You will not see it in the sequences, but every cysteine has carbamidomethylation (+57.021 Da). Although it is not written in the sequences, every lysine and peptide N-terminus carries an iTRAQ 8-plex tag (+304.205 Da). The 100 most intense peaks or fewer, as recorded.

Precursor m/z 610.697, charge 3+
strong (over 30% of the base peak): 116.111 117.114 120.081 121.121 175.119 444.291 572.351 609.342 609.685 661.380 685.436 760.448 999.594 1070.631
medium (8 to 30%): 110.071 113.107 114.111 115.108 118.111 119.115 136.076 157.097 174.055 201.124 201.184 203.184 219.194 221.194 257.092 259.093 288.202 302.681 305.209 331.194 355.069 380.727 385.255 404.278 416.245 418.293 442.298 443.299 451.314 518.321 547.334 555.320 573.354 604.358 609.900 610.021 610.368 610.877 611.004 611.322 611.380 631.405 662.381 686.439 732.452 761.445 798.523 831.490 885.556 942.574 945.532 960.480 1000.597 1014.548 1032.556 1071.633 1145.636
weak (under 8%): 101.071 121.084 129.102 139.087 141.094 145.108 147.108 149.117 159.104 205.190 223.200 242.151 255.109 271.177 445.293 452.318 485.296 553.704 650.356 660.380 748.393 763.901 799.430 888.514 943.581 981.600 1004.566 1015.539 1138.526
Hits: {"LQ[Deamidated]GGVAGGSILQGVLR": "99%"}
PTMs: deamidation on Q2
Theoretical neutral mass: 1829.0678 Da
Matched intensity: 61%
From protein: protein-synthesizing GTPase (PHATRDRAFT_42307, B7GB16)
Location: 257-272
Organism: Phaeodactylum tricornutum
Measured neutral mass: 1829.069 Da
Order taken from the database: G13-V14
Peak assignments:
175.119	y1
288.202	y2
444.291	y4
572.351	y5
685.436	y6
798.523	y7
885.556	y8
942.574	y9
999.594	y10
1070.631	y11
418.293	b1
547.334	b2
604.358	b3
661.380	b4
760.448	b5
831.490	b6
888.514	b7
945.532	b8
1032.556	b9
1145.636	b10
271.177	y2-NH3
555.320	y5-NH3
981.600	y10-H2O
1014.548	b9-H2O
1015.539	b9-NH3
732.452	a5
1004.566	a9
129.102	GV-CO internal
157.097	GV internal
201.124	SI internal
242.151	LQ internal
101.071	immonium Q
113.107	reporter ion
114.111	reporter ion
115.108	reporter ion
116.111	reporter ion
117.114	reporter ion
118.111	reporter ion
119.115	reporter ion
121.121	reporter ion
445.293	y4 isotope
573.354	y5 isotope
662.381	b4 isotope
686.439	y6 isotope
761.445	b5 isotope
943.581	y9 isotope
1000.597	y10 isotope
1071.633	y11 isotope

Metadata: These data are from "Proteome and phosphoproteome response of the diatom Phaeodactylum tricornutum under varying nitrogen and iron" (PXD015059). Sample from Phaeodactylum tricornutum. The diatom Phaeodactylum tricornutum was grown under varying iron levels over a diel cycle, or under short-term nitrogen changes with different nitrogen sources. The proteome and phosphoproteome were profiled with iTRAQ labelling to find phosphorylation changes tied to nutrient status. Conditions of this sample: material: cells. The protease here was trypsin. Instrument for these spectra: LTQ Orbitrap Velos.